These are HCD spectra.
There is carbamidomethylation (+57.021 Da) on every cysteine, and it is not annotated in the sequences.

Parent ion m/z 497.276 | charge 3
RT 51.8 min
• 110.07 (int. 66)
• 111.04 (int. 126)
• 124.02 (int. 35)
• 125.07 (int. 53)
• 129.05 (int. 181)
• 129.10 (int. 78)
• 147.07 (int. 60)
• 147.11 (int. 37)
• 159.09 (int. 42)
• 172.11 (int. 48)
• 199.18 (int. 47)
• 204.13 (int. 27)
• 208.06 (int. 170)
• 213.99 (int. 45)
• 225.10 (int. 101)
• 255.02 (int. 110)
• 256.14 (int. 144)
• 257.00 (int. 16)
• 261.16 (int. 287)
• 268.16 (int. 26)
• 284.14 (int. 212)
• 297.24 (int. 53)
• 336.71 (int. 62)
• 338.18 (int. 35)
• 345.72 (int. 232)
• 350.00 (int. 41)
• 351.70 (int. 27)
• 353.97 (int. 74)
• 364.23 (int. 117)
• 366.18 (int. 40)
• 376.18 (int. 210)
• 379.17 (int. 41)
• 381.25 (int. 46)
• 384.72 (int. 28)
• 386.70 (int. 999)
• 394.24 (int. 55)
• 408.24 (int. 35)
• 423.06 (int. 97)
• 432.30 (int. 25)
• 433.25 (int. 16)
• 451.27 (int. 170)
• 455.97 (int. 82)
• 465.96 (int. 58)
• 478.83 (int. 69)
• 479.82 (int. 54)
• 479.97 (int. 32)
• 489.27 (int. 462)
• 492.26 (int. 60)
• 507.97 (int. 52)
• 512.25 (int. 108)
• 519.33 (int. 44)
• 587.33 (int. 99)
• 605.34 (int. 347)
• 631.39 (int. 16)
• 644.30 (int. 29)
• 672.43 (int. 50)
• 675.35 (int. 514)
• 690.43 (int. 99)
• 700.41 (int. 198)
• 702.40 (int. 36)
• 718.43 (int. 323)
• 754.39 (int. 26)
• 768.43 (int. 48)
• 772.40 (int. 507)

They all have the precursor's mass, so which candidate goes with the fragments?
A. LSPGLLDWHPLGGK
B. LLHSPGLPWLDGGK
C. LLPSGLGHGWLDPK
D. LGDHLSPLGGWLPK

B = LLHSPGLPWLDGGK.

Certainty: 0.99
Labelled peaks:
147.11 y1
204.13 y2
261.16 y3
376.18 y4
489.27 y5
675.35 y6
338.18 y6++
772.40 y7
386.70 y7++
364.23 b3
451.27 b4
605.34 b6
718.43 b7
408.24 b8++
129.10 y1-H2O
754.39 y7-H2O
587.33 b6-H2O
700.41 b7-H2O
199.18 a2
690.43 a7
225.10 HS internal
256.14 PW-CO internal
268.16 PGL internal
284.14 PW internal
379.17 HSPG internal
512.25 PWLD internal
110.07 H immonium
159.09 W immonium